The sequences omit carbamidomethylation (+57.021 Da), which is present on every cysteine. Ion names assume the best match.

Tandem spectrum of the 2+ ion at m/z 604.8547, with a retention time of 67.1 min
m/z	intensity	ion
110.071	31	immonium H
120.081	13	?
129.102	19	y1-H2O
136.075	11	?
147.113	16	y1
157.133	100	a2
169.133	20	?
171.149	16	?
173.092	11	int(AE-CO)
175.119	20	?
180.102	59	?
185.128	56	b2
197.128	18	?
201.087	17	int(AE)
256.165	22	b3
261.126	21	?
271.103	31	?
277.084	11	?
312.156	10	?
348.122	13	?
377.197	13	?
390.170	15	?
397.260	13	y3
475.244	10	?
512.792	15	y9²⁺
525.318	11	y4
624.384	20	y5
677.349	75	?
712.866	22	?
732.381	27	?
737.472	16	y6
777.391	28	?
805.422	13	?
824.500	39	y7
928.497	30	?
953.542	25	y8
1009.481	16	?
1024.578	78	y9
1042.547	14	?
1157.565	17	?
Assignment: AIAESLVQHLK (99%)
PTMs: none
Share of listed intensity explained: 48%
Cleavages seen: 8 of 10
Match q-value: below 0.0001
Order not fixed by the main ion series: A1-I2, H9-L10
Probably co-isolated: IM(+15.99)EAPVDNPVKENWR (3+, m/z 605.30): 175.12 y1 | 261.13 b2 | 390.17 b3 | 475.24 y3 | 732.38 y5 | 928.50 y7 | 1042.55 y8 | 1157.57 y9

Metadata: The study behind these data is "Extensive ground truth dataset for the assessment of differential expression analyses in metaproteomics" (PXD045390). Peptides were generated by digestion with trypsin. Spectra were recorded on Orbitrap Exploris 480 using HCD fragmentation.